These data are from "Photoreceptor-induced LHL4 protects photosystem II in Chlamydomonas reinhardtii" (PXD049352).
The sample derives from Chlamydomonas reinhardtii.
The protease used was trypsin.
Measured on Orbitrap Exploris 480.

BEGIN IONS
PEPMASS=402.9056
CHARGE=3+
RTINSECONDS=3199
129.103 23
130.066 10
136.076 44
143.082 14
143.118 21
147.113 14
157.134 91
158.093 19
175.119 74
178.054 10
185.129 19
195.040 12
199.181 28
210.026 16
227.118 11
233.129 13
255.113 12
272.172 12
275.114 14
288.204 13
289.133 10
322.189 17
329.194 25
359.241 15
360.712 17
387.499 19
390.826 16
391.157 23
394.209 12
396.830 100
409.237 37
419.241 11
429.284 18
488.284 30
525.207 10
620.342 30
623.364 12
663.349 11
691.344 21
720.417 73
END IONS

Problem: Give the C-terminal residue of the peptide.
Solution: R, that is, arginine.

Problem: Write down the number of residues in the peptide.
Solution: The peptide is 10 residues long.

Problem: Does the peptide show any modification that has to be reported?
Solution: No modifications to list.

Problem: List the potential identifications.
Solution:
1. LIYPPLTHPR, probability 98%

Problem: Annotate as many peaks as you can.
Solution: 136.076 is imm(Y), 158.093 is y1-NH3, 175.119 is y1, 199.181 is a2, 272.172 is y2, 360.712 is y6^2, 623.364 is y5, 720.417 is y6

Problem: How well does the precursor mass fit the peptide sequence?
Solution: The mass error is +2.4 ppm, as the calculated m/z is 402.9046.